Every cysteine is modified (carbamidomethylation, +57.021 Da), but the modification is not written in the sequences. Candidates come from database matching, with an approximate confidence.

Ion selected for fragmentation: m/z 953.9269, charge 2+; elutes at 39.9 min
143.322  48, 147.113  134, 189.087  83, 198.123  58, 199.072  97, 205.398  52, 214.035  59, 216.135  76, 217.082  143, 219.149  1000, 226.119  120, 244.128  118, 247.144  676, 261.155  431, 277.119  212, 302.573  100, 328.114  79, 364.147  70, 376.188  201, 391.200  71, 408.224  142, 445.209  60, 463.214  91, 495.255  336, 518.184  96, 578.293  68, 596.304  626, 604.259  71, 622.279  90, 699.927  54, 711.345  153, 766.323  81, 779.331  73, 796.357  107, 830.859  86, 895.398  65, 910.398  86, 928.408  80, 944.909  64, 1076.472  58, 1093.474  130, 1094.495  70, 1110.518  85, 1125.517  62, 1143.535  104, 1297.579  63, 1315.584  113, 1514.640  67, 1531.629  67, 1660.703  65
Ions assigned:
147.113  y1
189.087  int TS
198.123  int SK-H2O
199.072  int ES-H2O
216.135  int SK
217.082  int ES
219.149  a2
244.128  y2-NH3
247.144  b2
261.155  y2
277.119  int FE
364.147  int FES
376.188  b3
391.200  y3-NH3
408.224  y3
445.209  b4-H2O
463.214  b4
495.255  y4
578.293  y5-H2O
596.304  y5
766.323  y13++
796.357  y6-H2O
830.859  y14++
895.398  y15-H2O++
910.398  y7-H2O
928.408  y7
944.909  parent-H2O++
1093.474  b10
1125.517  y9-H2O
1143.535  y9
1297.579  y11-H2O
1315.584  y11
1514.640  y13-NH3
1660.703  y14
Possible sequences:
#1 VFESEGDSKNW(+31.99)TSFNK (probable)
Modified residues: dioxidation on W11; Formula: C83H119N21O31; Monoisotopic mass: 1905.8381 Da; Error: +0.6 ppm; Matched intensity: 82%; Source protein: Phosphatidylserine decarboxylase (ASPBRDRAFT_49221, A0A1L9U396); Residues: 142-157; Residues the ladder does not order: V1-F2, G6-D7, S8-K9

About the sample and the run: This one is from Aspergillus brasiliensis CBS 101740. Shotgun proteomics compared Aspergillus brasiliensis conidia exposed to a high-fluence pulsed-light treatment (xenon lamp) with untreated conidia, to assess molecular alterations such as oxidative damage. Four biological replicates per condition, label-free. Conditions of this sample: strain: CBS 101740; material: conidia; treatment: pulsed light; dose: 1.24 J/cm2. Protease: trypsin. What were the spectra measured on? Q Exactive HF.